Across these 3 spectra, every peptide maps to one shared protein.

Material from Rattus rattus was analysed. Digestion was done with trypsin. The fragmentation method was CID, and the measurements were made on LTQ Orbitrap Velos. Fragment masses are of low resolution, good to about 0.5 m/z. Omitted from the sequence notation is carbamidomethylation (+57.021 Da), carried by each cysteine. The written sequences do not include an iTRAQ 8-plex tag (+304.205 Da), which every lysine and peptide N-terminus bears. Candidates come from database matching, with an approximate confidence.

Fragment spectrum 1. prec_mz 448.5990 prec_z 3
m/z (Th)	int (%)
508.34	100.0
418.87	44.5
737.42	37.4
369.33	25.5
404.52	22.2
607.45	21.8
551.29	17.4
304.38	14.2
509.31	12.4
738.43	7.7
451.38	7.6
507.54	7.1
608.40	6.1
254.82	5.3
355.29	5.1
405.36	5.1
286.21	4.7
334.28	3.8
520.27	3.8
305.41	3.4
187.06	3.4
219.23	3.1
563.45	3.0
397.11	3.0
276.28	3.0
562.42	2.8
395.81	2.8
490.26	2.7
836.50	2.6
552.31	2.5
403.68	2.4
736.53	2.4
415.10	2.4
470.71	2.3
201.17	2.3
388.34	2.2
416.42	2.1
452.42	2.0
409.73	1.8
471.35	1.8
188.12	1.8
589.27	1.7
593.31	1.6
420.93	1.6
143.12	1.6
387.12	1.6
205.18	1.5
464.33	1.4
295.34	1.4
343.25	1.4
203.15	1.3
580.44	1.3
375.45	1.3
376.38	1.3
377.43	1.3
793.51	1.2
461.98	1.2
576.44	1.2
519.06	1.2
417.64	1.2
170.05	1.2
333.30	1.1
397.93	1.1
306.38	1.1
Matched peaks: y2^2 = 254.82; y3^2 = 304.38; b5^2 = 418.87; y1 = 451.38; y1 iso1 = 452.42; y6^2 = 470.71; y2 = 508.34; y2 iso1 = 509.31; b2 = 551.29; b2 iso1 = 552.31; y3 = 607.45; y4 = 736.53; b4 = 737.42; b4 iso1 = 738.43; y5 = 793.51; b5 = 836.50
Top candidate: VM[+15.9949]GEVGK, probability 99%

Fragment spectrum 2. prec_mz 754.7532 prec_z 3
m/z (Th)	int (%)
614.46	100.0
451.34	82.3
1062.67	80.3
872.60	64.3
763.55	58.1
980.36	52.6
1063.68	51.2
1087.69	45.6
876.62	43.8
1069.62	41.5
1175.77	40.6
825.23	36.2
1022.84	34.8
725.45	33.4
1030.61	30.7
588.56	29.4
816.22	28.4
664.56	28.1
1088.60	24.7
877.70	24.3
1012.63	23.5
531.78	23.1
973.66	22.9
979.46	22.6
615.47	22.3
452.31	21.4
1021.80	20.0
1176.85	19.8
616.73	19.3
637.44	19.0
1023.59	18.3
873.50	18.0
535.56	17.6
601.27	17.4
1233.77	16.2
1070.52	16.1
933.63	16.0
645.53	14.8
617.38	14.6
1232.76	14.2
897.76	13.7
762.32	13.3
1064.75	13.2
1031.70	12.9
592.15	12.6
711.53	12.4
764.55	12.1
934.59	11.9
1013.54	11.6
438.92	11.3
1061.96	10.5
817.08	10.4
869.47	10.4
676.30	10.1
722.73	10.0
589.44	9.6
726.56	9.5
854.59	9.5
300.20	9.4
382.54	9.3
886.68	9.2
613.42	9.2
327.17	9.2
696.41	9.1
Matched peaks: y1 = 451.34; b8^2 = 588.56; y2 = 614.46; y2 iso1 = 615.47; b10^2 = 645.53; b3 = 664.56; y3-H2O = 725.45; y3-H2O iso1 = 726.56; b4 = 763.55; b4 iso1 = 764.55; b13-H2O^2 = 816.22; b13^2 = 825.23; y4 = 872.60; y4 iso1 = 873.50; b5 = 876.62; b5 iso1 = 877.70; b6 = 933.63; b6 iso1 = 934.59; y5 = 973.66; y6-H2O = 1012.63; y6 = 1030.61; y6 iso1 = 1031.70; b7 = 1062.67; b7 iso1 = 1063.68; y7 = 1087.69; y7 iso1 = 1088.60; b8 = 1175.77; b8 iso1 = 1176.85; b9 = 1232.76
Top candidate: M[+15.9949]IVVLGEIGGTEEYK, probability 99%

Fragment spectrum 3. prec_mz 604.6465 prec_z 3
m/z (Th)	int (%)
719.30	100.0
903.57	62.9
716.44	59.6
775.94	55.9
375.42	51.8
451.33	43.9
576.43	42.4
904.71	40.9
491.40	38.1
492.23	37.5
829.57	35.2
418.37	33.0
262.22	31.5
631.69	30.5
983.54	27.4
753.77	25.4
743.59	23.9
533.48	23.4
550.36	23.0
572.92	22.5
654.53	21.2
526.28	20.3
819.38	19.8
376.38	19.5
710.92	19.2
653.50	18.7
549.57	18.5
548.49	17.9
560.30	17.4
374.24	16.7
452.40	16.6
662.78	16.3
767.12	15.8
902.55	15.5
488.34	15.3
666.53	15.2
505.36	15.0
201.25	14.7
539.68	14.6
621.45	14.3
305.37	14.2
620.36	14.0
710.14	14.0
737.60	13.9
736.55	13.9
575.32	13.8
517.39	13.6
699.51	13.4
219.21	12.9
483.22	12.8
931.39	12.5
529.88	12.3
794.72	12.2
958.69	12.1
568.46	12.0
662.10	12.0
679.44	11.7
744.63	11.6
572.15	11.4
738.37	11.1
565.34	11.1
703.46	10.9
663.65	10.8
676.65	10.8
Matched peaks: y2 = 262.22; y3 = 375.42; y4 = 488.34; b10^2 = 662.78; y6 = 716.44; b11^2 = 719.30; b12-H2O^2 = 767.12; b12^2 = 775.94; b13^2 = 819.38; y7 = 829.57; y8 = 958.69; b7 = 983.54
Top candidate: SGGM[+15.9949]SNELNNIISR, probability 99%

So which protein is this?
ATP-citrate synthase (Acly, P16638, Rattus norvegicus).

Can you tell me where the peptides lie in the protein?
VMGEVGK (390-396), SGGMSNELNNIISR (662-675), MIVVLGEIGGTEEYK (711-725).

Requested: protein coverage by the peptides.
36/1100 residues (3%).